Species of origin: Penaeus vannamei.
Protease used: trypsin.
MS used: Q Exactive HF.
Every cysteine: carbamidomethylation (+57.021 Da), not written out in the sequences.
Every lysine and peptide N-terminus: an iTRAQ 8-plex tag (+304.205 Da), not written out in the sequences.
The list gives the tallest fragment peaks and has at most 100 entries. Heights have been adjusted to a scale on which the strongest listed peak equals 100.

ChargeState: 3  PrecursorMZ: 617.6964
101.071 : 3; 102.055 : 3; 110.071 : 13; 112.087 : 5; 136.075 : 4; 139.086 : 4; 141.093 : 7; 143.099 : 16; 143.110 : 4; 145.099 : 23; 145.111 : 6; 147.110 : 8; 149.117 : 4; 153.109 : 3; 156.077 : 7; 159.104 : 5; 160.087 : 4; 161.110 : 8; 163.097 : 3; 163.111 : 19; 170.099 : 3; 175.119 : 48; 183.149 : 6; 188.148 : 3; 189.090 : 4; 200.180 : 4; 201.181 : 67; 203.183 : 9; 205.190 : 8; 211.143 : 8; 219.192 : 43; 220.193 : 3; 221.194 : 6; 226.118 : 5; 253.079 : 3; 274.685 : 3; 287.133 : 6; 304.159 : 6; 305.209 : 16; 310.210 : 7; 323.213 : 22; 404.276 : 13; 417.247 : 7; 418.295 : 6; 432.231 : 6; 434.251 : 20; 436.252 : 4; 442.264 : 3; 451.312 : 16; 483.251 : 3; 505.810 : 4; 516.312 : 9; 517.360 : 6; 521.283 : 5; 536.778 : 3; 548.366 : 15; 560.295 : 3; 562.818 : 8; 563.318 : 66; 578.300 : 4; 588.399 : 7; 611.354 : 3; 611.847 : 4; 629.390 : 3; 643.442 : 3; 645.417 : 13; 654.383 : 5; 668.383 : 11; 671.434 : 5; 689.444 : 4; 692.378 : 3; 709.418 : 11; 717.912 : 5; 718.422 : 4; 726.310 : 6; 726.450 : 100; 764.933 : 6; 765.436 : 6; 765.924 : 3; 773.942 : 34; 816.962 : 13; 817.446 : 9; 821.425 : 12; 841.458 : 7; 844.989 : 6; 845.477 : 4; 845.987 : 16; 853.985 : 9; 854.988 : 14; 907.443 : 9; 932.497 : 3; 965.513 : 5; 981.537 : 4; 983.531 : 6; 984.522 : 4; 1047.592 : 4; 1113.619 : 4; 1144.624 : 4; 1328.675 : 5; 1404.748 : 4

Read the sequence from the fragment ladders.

The 3+ precursor at m/z 617.6964 corresponds to a neutral mass of 1850.067 Da.

Reading from the C-terminal end, the y series starts at water plus a proton (19.018):
y1 175.119: +156.101 = R
y2 304.159: +129.040 = E
y3 417.247: +113.088 = L/I
y4 516.312: +99.065 = V
y5 629.390: +113.078 = L/I
y6 726.450: +97.060 = P
y7 841.458: +115.008 = D
Delta mass, final y ion to intact peptide (MH+): 1009.62 = a gap (residues unknown)

Here is the b series, read from the N-terminus and starting from a proton (1.007):
b1 434.251: +433.244 = E with the terminal +304.21
b2 521.283: +87.032 = S
b3 578.300: +57.017 = G

Joining the ladders at b 578.300 and y 841.458: 432.32 = K(+304.21)

The peptide matched here is ESGKDPIVIER; its mass is calculated as 1850.072 Da. The steps do not tell L from I, so the letters chosen there are not shown by the ladders.

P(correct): 99%
Matched peaks: 102.055 is imm. E, 112.087 is imm. R-NH3, 175.119 is y1, 287.133 is y2-NH3, 304.159 is y2, 305.209 is cleaved tag, 310.210 is internal PIV, 417.247 is y3, 434.251 is b1, 505.810 is b4^2, 516.312 is y4, 521.283 is b2, 560.295 is b3-H2O, 563.318 is b5^2, 578.300 is b3, 611.847 is b6^2, 629.390 is y5, 668.383 is b7^2, 709.418 is y10^2, 717.912 is b8^2, 726.450 is y6, 841.458 is y7